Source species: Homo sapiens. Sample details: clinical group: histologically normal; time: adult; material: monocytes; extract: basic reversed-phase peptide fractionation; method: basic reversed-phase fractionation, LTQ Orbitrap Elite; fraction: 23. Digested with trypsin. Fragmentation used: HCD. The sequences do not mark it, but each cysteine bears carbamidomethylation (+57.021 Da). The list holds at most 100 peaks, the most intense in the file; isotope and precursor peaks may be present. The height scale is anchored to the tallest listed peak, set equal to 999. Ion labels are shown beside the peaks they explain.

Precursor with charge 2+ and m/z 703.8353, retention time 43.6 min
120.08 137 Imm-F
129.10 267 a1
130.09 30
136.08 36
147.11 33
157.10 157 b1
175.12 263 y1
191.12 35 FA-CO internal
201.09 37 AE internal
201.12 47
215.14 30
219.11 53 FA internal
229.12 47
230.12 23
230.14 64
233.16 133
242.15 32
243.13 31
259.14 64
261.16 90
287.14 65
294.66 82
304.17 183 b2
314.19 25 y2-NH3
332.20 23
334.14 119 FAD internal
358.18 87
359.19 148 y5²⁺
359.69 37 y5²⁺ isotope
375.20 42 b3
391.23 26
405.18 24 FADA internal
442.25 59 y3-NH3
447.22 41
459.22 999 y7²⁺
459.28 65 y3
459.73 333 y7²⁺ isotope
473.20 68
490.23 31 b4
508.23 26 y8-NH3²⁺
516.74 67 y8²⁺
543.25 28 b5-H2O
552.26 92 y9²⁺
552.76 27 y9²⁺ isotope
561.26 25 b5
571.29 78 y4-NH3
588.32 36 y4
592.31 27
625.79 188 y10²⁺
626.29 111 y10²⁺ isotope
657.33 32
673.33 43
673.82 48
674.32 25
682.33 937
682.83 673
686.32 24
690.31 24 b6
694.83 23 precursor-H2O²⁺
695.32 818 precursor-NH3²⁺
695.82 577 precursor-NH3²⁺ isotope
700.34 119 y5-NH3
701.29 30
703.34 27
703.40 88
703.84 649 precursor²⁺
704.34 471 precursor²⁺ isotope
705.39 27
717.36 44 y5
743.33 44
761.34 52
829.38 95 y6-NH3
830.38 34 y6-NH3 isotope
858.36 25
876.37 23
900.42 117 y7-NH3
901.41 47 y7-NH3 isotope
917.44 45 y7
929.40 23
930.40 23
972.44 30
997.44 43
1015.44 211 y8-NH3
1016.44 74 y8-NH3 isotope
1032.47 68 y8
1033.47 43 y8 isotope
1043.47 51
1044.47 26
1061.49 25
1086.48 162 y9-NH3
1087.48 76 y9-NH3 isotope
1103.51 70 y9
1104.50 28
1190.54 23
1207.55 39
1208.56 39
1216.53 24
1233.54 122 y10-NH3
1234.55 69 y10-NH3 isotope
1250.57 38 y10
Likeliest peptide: [Carbamyl]-LFADAEEEQRR (high)
Molecular formula: C58H91N19O22
Precursor error: -1.8 ppm
Share of listed intensity explained: 68%
Bonds covered: 9 of 10
Species: Homo sapiens
Order not shown by the fragments: Q9-R10